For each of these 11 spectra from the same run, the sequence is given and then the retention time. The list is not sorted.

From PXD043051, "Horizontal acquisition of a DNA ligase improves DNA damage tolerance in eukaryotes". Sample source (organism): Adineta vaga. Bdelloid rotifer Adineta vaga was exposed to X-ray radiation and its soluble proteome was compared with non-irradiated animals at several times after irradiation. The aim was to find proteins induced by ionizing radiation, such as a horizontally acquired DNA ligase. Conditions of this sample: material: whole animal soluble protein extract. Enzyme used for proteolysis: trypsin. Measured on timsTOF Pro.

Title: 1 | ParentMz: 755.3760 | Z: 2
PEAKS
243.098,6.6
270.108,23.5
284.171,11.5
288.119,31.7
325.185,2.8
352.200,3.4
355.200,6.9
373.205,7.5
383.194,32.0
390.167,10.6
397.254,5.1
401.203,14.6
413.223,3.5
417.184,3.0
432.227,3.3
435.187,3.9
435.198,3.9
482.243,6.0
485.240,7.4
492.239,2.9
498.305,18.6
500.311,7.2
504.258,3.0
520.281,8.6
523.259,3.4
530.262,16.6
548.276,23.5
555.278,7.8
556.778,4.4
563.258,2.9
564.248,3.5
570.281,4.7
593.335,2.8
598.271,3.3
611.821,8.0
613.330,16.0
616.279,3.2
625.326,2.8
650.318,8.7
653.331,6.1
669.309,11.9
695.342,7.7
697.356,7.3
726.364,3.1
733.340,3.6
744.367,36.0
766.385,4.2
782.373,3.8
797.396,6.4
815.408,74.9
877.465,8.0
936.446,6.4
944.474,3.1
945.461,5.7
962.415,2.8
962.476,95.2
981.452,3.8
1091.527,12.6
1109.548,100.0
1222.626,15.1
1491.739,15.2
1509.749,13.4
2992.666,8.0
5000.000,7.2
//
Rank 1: DATLFFAMDTLHK, very high, 99%
Annotated peaks: 1109.548 (y(9)), 962.476 (y(8)), 815.408 (y(7)), 744.367 (y(6)), 383.194 (b(4)-H2O), 288.119 (b(3)), 270.108 (b(3)-H2O), 548.276 (b(5)), 498.305 (y(4)), 530.262 (b(5)-H2O), 613.330 (y(5)), 1222.626 (y(10)), 401.203 (b(4)), 1509.749 (parent), 1091.527 (y(9)-H2O), 284.171 (y(2)), 520.281 (a(5)), 611.821 (y(10)^2), 555.278 (y(9)^2), 695.342 (b(6)), 373.205 (a(4)), 797.396 (y(7)-H2O), 653.331 (y(11)-H2O^2), 945.461 (y(8)-NH3), 397.254 (y(3)), 766.385 (b(7)), 352.200 (int. TLH), 944.474 (y(8)-H2O), 726.364 (y(6)-H2O)
tR = 74.3 min

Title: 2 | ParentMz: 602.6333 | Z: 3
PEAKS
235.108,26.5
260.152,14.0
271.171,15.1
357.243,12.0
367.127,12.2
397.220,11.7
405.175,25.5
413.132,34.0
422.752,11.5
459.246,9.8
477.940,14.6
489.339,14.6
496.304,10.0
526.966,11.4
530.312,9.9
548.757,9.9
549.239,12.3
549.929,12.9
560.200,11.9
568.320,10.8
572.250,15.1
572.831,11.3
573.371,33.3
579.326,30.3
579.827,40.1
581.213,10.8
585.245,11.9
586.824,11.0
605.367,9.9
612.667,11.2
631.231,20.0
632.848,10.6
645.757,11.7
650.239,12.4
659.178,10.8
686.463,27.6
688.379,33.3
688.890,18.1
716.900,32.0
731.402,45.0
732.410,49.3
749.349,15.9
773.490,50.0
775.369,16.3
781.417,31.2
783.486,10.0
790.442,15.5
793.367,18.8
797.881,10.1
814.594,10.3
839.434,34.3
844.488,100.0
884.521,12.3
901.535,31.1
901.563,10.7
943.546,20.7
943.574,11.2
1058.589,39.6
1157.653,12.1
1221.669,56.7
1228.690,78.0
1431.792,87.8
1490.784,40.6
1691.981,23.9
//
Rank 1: EDADFAVDVLEDAIRK, very high, 99%
Annotated peaks: 844.488 (y(7)), 1228.690 (y(11)), 731.402 (y(6)), 1490.784 (y(13)), 579.827 (y(10)^2+i), 1058.589 (y(9)), 413.132 (b(4)-H2O), 688.379 (y(12)^2), 781.417 (y(14)^2), 579.326 (y(10)^2), 405.175 (int. ADFA), 943.546 (y(8)), 631.231 (b(6)-H2O), 1157.653 (y(10)), 560.200 (b(5)-H2O), 422.752 (y(7)^2)
tR = 82.7 min

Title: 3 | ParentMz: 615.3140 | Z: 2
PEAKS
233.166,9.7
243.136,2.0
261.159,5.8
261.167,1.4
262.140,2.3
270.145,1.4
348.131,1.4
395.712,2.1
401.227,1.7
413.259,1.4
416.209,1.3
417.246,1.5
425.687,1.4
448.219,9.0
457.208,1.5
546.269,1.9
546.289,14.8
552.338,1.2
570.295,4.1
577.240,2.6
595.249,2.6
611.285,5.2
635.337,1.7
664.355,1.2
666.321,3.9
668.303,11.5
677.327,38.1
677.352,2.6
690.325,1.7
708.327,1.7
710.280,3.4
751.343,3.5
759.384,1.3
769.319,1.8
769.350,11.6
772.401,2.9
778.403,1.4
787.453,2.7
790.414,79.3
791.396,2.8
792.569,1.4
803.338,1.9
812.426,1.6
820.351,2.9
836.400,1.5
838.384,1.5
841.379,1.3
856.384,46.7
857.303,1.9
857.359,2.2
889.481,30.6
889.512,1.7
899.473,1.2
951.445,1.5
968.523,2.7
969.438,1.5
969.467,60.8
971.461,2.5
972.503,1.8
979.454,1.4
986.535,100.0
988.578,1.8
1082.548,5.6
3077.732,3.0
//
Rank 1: FIISTGYWDK, very high, 99%
Annotated peaks: 969.467 (y(8)), 856.384 (y(7)), 769.350 (y(6)), 668.303 (y(5)), 233.166 (a(2)), 448.219 (y(3)), 261.159 (b(2)), 1082.548 (y(9)), 611.285 (y(4)), 751.343 (y(6)-H2O), 262.140 (y(2))
tR = 63.2 min

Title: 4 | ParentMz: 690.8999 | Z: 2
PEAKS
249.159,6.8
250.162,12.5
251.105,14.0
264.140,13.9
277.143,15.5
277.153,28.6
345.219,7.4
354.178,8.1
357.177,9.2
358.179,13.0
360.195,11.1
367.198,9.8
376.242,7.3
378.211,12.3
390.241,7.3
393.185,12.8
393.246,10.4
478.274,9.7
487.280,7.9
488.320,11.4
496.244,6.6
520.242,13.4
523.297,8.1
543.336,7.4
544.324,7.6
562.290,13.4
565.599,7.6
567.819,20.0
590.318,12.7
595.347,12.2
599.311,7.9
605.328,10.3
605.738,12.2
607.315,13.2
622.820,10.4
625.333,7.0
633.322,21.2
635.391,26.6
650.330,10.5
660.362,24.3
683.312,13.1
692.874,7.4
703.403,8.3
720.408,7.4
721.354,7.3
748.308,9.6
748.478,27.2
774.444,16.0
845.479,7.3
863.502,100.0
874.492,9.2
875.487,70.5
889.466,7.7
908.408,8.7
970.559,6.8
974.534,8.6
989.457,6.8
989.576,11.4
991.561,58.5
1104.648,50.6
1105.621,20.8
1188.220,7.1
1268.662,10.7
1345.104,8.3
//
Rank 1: LYLQDLFLTVR, very high, 99%
Annotated peaks: 863.502 (y(7)), 991.561 (y(8)), 1104.648 (y(9)), 277.153 (b(2)), 748.478 (y(6)), 635.391 (y(5)), 633.322 (b(5)), 520.242 (int. YLQD), 488.320 (y(4)), 605.328 (a(5)), 357.177 (int. LQD), 974.534 (y(8)-NH3), 487.280 (y(8)-H2O^2), 390.241 (b(3)), 845.479 (y(7)-H2O), 249.159 (a(2))
tR = 88.1 min

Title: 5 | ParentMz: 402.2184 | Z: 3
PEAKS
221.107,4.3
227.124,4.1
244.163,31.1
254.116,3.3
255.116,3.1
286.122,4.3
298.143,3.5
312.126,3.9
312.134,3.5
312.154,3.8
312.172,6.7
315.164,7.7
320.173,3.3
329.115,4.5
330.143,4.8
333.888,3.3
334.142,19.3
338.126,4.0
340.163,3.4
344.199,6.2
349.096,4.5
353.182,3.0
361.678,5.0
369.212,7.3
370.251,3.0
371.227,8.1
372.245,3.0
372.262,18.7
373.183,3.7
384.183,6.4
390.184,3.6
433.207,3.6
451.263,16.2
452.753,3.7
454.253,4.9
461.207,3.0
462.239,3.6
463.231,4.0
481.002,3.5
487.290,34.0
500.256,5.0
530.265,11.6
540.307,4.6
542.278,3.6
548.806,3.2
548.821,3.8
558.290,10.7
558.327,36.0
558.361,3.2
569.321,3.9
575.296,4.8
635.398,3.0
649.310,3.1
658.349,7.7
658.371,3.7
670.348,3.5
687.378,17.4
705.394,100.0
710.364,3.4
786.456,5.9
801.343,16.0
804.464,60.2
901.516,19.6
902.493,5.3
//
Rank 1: MTAPVFADKPK, very high, 99%
Annotated peaks: 705.394 (y(6)), 804.464 (y(7)), 558.327 (y(5)), 487.290 (y(4)), 901.516 (y(8)), 334.142 (int. FAD), 372.262 (y(3)), 451.263 (y(8)^2), 530.265 (int. PVFAD), 369.212 (int. TAPV), 344.199 (y(6)-H2O^2), 786.456 (y(7)-H2O), 500.256 (b(5)), 286.122 (b(3)-H2O), 433.207 (int. VFAD), 462.239 (int. FADK)
tR = 26.9 min

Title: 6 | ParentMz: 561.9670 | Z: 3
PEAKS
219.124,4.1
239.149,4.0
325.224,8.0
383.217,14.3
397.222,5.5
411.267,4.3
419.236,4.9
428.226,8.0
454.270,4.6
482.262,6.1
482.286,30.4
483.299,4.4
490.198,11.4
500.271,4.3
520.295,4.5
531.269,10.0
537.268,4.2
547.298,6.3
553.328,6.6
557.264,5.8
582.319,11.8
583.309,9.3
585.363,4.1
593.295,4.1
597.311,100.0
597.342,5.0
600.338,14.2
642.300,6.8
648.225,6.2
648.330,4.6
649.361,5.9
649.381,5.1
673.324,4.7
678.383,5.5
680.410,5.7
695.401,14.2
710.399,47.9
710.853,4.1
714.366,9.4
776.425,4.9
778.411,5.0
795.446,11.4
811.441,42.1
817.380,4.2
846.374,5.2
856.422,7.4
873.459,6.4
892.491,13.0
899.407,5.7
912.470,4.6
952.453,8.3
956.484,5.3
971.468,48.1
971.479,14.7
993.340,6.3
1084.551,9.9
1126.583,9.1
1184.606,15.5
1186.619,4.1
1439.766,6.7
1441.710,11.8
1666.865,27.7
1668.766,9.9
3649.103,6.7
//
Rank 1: QKIETIC(+57.02)TIDVHAR, very high, 99%
Annotated peaks: 597.311 (y(5)), 971.468 (y(8)), 710.399 (y(6)), 811.441 (y(7)), 482.286 (y(4)), 1184.606 (b(10)-H2O), 383.217 (y(3)), 600.338 (b(5)), 695.401 (b(6)-H2O), 582.319 (b(5)-H2O), 490.198 (int. C(+57.02)TID), 1084.551 (y(9)), 714.366 (y(12)^2), 583.309 (b(5)-NH3), 428.226 (b(7)-H2O^2), 856.422 (b(7)-NH3), 873.459 (b(7)), 482.262 (b(4)-NH3), 397.222 (y(7)-H2O^2), 956.484 (b(8)-H2O), 778.411 (y(13)^2), 593.295 (y(10)^2), 710.853 (b(12)-H2O^2), 239.149 (b(2)-H2O)
tR = 31.6 min

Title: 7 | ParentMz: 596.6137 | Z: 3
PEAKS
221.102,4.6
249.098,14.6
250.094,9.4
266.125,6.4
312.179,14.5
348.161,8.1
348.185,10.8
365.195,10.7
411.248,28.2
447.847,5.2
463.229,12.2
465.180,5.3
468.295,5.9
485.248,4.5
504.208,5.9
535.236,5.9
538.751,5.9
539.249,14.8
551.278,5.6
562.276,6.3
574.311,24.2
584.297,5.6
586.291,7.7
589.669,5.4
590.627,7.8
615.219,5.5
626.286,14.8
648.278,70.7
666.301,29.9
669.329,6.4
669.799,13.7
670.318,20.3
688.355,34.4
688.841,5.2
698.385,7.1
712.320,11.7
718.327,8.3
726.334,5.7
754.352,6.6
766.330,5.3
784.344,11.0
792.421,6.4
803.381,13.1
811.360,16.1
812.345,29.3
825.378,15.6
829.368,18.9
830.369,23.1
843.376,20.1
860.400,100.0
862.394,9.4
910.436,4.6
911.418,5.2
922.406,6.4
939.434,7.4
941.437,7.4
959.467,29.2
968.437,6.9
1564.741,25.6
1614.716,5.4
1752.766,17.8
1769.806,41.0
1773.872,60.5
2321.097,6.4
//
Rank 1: QHVWDYVGDNYVHR, very high, 99%
Annotated peaks: 860.400 (y(7)), 688.355 (y(5)), 666.301 (b(5)), 812.345 (b(6)-NH3), 959.467 (y(8)), 411.248 (y(3)), 574.311 (y(4)), 843.376 (y(7)-NH3), 829.368 (b(6)), 811.360 (b(6)-H2O), 249.098 (b(2)-NH3), 312.179 (y(2)), 803.381 (y(6)), 712.320 (y(11)^2), 365.195 (b(3)), 348.161 (b(3)-NH3), 968.437 (b(8)-NH3), 266.125 (b(2)), 551.278 (b(4)), 465.180 (int. WDY), 911.418 (b(7)-NH3), 910.436 (b(7)-H2O)
tR = 43.7 min

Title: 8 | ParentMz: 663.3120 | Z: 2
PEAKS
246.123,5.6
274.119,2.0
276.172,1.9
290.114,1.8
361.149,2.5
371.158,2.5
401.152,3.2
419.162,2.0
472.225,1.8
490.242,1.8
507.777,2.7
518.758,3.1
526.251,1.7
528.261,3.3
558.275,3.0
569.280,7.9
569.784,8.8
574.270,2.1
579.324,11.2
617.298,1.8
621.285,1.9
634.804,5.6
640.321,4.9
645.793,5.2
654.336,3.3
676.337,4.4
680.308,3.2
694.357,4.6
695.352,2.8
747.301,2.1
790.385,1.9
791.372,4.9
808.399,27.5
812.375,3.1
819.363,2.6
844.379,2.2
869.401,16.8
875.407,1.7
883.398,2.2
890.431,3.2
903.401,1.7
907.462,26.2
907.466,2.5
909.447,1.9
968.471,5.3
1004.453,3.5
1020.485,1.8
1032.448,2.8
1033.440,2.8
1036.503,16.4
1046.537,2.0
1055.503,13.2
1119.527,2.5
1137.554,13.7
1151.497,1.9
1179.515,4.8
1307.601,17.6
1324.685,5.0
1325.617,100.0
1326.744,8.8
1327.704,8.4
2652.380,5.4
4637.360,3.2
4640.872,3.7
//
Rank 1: GMTEVNDREFK, very high, 99%
Annotated peaks: 1325.617 (parent), 808.399 (y(6)), 907.462 (y(7)), 1036.503 (y(8)), 1137.554 (y(9)), 579.324 (y(4)), 569.784 (y(9)^2+i), 569.280 (y(9)^2), 634.804 (y(10)^2), 791.372 (y(6)-NH3), 1179.515 (b(10)), 694.357 (y(5)), 676.337 (y(5)-H2O), 1004.453 (a(9)), 401.152 (b(4)-H2O), 890.431 (y(7)-NH3), 518.758 (y(8)^2), 1032.448 (b(9)), 1119.527 (y(9)-H2O), 747.301 (b(7)), 419.162 (b(4)), 276.172 (y(2)-H2O), 790.385 (y(6)-H2O), 290.114 (b(3)), 903.401 (b(8)), 875.407 (a(8))
tR = 20.8 min

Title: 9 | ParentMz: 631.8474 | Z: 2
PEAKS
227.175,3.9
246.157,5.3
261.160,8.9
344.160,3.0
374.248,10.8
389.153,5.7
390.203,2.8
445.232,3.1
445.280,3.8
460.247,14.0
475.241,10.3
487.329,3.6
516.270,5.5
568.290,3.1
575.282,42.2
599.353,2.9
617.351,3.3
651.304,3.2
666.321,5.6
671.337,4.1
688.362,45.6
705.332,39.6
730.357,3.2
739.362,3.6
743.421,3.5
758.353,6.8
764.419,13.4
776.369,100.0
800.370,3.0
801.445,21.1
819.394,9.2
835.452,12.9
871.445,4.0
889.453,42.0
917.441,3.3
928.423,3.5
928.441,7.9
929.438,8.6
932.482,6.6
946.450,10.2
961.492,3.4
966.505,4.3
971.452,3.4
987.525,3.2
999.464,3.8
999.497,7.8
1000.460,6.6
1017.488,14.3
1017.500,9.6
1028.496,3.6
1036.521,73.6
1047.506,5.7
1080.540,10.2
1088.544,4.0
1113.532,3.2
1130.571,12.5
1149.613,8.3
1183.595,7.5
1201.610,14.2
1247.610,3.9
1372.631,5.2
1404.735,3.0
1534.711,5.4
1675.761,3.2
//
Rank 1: LIFLAETWGGR, very high, 99%
Annotated peaks: 776.369 (y(7)), 1036.521 (y(9)), 889.453 (y(8)), 705.332 (y(6)), 374.248 (b(3)), 475.241 (y(4)), 261.160 (int. IF), 1149.613 (y(10)), 758.353 (y(7)-H2O), 871.445 (y(8)-H2O), 227.175 (b(2)), 445.280 (int. IFLA), 487.329 (b(4)), 445.232 (y(8)^2), 344.160 (y(6)-H2O^2)
tR = 74.0 min

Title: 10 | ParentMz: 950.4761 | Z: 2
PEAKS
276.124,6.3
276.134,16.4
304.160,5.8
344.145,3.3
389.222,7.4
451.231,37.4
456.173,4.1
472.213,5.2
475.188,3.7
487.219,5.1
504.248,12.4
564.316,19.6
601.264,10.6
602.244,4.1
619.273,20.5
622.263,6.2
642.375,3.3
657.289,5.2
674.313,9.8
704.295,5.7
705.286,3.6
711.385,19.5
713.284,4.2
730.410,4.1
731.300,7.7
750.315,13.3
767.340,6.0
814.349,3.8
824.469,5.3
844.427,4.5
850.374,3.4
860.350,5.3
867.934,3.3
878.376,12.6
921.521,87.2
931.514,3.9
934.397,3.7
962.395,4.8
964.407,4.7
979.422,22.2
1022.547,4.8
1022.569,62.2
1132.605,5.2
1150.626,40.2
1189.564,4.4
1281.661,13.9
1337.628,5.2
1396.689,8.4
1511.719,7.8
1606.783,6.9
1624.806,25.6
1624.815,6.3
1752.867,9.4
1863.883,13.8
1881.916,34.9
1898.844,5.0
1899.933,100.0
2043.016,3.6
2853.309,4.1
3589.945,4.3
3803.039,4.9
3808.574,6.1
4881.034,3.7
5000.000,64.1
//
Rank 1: FQLDDMQTPLFIFER, very high, 99%
Annotated peaks: 1899.933 (parent), 921.521 (y(7)), 1022.569 (y(8)), 1150.626 (y(9)), 451.231 (y(3)), 1624.806 (y(13)), 979.422 (b(8)), 619.273 (b(5)), 564.316 (y(4)), 711.385 (y(5)), 276.134 (b(2)), 1281.661 (y(10)), 750.315 (b(6)), 878.376 (b(7)), 504.248 (b(4)), 601.264 (b(5)-H2O), 1752.867 (y(14)), 1396.689 (y(11)), 1511.719 (y(12)), 389.222 (b(3)), 1606.783 (y(13)-H2O), 304.160 (y(2)), 824.469 (y(6)), 1132.605 (y(9)-H2O), 487.219 (b(4)-NH3), 962.395 (b(8)-NH3), 1189.564 (b(10)), 602.244 (b(5)-NH3), 475.188 (int. LDDM), 850.374 (a(7)), 344.145 (int. LDD), 867.934 (y(14)-H2O^2)
tR = 95.0 min

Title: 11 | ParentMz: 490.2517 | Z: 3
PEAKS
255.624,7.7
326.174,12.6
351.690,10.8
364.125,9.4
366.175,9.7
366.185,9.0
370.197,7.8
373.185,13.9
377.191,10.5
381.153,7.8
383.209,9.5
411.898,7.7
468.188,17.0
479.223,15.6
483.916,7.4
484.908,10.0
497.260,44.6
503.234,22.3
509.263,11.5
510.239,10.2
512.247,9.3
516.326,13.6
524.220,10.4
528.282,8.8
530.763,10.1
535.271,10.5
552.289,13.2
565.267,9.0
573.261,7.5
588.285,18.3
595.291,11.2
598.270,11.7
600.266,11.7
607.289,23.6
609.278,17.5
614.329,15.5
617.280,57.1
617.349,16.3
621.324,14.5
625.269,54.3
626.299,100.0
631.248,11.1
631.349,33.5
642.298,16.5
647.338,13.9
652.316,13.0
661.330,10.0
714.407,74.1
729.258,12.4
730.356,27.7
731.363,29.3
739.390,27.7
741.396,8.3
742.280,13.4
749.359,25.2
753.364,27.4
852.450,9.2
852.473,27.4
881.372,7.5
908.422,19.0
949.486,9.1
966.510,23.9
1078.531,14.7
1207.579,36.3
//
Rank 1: DLHHNLIENHAR, very high, 99%
Annotated peaks: 626.299 (y(5)), 617.280 (b(5)), 497.260 (y(4)), 730.356 (b(6)), 739.390 (y(6)), 852.473 (y(7)), 966.510 (y(8)), 503.234 (b(4)), 609.278 (y(5)-NH3), 552.289 (y(9)^2), 366.175 (b(3)), 383.209 (y(3)), 949.486 (y(8)-NH3), 366.185 (y(3)-NH3), 370.197 (y(6)^2), 381.153 (int. ENH)
tR = 10.6 min